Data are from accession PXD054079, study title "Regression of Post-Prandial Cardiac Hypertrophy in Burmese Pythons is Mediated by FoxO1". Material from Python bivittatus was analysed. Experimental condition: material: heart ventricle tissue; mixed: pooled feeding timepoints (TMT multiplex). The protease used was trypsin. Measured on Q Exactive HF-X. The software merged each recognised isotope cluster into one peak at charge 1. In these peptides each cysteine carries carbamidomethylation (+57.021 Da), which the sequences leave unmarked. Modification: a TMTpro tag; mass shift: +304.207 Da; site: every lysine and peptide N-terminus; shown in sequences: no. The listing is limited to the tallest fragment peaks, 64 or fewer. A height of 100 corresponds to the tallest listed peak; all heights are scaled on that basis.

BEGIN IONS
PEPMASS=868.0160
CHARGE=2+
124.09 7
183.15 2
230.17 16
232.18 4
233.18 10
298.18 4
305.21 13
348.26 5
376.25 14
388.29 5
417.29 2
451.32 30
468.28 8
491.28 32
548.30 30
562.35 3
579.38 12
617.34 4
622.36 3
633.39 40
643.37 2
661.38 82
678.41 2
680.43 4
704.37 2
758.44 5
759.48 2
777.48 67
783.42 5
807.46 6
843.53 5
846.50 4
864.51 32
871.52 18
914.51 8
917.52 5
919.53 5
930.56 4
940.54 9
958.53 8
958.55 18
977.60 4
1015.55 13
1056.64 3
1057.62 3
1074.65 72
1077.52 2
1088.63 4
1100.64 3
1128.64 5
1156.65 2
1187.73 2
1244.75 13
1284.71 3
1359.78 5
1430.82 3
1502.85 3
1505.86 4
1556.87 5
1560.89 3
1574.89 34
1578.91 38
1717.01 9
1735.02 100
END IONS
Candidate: ADGLPLSPTQK - confident
Molecular formula: C65[13C]14H133N15[15N]4O23
Calculated mass: 1734.0173 Da
Intensity explained: 74%
Cleavages seen: 10 of 10
Species: Python bivittatus
Stretches of unproven order: none
Peak annotations: PLS internal (298.18), whole tag (305.21), a1 (348.26), b1 (376.25), y1 (451.32), b2 (491.28), b3 (548.30), y2-17 (562.35), y2 (579.38), a4 (633.39), b4-18 (643.37), b4 (661.38), y3 (680.43), b5 (758.44), y4-18 (759.48), y4 (777.48), a6 (843.53), y5-18 (846.50), y5 (864.51), b6 (871.52), a7 (930.56), b7-18 (940.54), b7 (958.55), y6 (977.60), y7-18 (1056.64), y7-17 (1057.62), y7 (1074.65), b9 (1156.65), y8 (1187.73), y9 (1244.75), b10 (1284.71), y10 (1359.78), prec (1735.02)